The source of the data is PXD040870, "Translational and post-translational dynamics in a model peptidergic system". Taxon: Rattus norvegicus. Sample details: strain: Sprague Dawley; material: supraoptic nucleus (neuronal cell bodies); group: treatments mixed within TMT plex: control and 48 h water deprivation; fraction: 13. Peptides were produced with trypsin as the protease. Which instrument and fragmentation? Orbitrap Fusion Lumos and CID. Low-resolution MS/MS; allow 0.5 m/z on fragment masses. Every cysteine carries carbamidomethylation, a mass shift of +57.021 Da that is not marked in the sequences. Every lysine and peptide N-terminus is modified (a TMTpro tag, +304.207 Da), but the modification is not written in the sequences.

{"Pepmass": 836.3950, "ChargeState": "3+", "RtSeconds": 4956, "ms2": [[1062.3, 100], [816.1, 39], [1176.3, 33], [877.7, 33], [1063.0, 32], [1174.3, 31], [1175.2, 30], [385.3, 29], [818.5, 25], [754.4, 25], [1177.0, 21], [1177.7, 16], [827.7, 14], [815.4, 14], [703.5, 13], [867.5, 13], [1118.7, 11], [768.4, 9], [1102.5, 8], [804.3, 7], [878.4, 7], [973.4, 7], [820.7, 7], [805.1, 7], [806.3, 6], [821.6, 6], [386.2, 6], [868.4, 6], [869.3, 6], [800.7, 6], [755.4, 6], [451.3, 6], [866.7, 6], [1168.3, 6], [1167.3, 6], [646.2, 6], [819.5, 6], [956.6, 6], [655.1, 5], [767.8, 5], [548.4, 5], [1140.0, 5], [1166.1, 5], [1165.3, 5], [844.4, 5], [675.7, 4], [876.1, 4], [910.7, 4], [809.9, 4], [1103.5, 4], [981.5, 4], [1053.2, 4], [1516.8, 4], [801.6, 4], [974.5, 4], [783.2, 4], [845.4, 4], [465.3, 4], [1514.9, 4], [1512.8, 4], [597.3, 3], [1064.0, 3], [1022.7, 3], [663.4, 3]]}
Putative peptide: CCELPGLRDEESCPDLPR (0.99)
Modified residues: only the fixed ones; Calculated monoisotopic mass: 2506.1575 Da; Precursor error: +2.3 ppm; Matched intensity: 40%; Cleavages seen: 10 of 17; Measured neutral mass: 2506.163 Da; Residues the ladder does not order: C2-E3, P5-D9, C13-D15
Fragment assignments:
ion	m/z
y3	385.3
y3 M+1	386.2
b1	465.3
b9^2+	703.5
b3	754.4
b3 M+1	755.4
y7	844.4
b4	867.5
b4 M+1	868.4
b12^2+	876.1
y15^2+	877.7
y8	973.4
y8 M+1	974.5
b15^2+	1062.3
y9	1102.5
y9 M+1	1103.5
b16^2+	1118.7
b17^2+	1167.3
b10-18	1516.8